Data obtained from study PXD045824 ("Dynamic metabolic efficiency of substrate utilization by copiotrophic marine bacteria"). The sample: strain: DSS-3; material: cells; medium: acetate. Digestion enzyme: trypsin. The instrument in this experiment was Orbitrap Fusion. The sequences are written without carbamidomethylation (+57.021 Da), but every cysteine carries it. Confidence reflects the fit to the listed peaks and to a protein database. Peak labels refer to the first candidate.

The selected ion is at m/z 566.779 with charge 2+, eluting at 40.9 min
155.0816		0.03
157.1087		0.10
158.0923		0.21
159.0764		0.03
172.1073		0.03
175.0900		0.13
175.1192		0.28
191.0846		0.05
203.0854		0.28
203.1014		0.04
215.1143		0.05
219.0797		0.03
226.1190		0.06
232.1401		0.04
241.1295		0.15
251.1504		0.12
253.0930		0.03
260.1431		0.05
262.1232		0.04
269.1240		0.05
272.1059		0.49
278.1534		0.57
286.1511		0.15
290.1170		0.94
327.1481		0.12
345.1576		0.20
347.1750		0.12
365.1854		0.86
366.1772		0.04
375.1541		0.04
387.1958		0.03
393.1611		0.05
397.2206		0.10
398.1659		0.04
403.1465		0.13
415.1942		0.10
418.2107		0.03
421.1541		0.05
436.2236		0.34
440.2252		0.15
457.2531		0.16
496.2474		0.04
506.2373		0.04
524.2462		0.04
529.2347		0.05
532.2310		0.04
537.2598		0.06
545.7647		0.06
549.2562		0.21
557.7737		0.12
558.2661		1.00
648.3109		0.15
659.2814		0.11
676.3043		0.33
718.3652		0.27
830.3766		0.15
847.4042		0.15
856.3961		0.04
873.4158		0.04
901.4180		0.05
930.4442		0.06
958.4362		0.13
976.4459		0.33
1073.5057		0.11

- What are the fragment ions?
  175.12  y_1
232.14  y_2
457.25  y_5
718.37  y_8
847.40  y_9
976.45  y_10
286.15  b_2
415.19  b_3
529.23  b_5
676.30  b_6
830.38  b_8
901.42  b_9
958.44  b_10
157.11  y_1-H2O
158.09  y_1-NH3
215.11  y_2-NH3
440.23  y_5-NH3
269.12  b_2-NH3
398.17  b_3-NH3
659.28  b_6-NH3
387.20  a_3
648.31  a_6
873.42  a_9
930.44  a_10
557.77  parent-H2O(2+)
558.27  parent-NH3(2+)
226.12  internal-PGA

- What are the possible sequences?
  REEGGFPGAGR - near certain, 99%

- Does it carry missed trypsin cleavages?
  1 found, after R1.